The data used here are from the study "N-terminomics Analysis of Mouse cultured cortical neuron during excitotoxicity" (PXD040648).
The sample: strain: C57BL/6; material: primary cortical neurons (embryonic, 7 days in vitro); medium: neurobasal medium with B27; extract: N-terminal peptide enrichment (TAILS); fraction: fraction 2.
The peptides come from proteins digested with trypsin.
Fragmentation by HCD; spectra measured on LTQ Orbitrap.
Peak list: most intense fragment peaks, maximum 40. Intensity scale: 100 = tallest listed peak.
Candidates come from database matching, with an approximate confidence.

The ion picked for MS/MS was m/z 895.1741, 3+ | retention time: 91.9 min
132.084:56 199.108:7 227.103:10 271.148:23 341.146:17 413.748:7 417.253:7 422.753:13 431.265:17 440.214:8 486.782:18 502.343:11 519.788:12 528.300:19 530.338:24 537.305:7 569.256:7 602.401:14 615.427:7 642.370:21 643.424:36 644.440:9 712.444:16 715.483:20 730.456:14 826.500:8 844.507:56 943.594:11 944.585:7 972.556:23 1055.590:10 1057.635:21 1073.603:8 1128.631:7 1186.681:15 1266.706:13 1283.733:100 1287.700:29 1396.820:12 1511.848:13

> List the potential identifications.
{"[+28.0313]-MK[+28.0313]TILSNQTVDIPENVEITLK[+28.0313]GR": "high, 90%"}

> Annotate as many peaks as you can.
132.084 = a(1) | 199.108 = internal PE-CO | 227.103 = internal PE | 341.146 = internal PEN | 413.748 = b(7)-H2O++ | 417.253 = b(3) | 422.753 = b(7)++ | 440.214 = internal PENV | 486.782 = b(8)++ | 502.343 = a(4) | 528.300 = b(9)-H2O++ | 530.338 = b(4) | 537.305 = b(9)++ | 569.256 = internal PENVE | 602.401 = y(5) | 615.427 = a(5) | 642.370 = y(11)++ | 643.424 = b(5) | 712.444 = b(6)-H2O | 715.483 = y(6) | 730.456 = b(6) | 943.594 = y(8) | 972.556 = b(8) | 1055.590 = b(9)-H2O | 1057.635 = y(9) | 1073.603 = b(9) | 1186.681 = y(10) | 1266.706 = y(11)-NH3 | 1283.733 = y(11) | 1287.700 = b(11) | 1396.820 = y(12) | 1511.848 = y(13)